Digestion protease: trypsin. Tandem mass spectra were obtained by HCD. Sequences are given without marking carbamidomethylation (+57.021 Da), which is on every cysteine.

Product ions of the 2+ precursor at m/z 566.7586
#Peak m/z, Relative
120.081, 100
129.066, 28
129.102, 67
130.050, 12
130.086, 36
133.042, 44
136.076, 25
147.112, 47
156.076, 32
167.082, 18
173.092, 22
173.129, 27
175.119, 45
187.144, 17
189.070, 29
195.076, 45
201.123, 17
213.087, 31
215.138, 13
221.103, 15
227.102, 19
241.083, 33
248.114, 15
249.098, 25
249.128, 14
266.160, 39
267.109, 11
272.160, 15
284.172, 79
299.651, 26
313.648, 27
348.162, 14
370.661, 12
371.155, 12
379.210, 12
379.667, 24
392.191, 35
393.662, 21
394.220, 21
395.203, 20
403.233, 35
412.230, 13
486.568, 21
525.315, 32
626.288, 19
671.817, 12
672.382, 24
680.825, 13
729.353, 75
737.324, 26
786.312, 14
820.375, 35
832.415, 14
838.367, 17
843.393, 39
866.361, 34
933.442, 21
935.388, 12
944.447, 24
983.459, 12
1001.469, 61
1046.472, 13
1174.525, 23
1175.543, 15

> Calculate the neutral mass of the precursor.
Neutral mass: 1131.503 Da; formula: (m/z − 1.00728) × 2.

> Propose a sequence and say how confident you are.
MGTNYYVER [secure, 99%]

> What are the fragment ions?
{"136.076": "immonium Y", "175.119": "y1", "189.070": "b2", "403.233": "y3", "729.353": "y5", "843.393": "y6", "944.447": "y7", "983.459": "y8-H2O", "1001.469": "y8"}

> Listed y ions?
y1, y3, y5, y6, y7 and y8.

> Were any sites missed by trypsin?
No.

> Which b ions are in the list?
b2.

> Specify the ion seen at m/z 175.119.
At m/z 175.119: y1, corresponding to the last residue (R), charge 1+.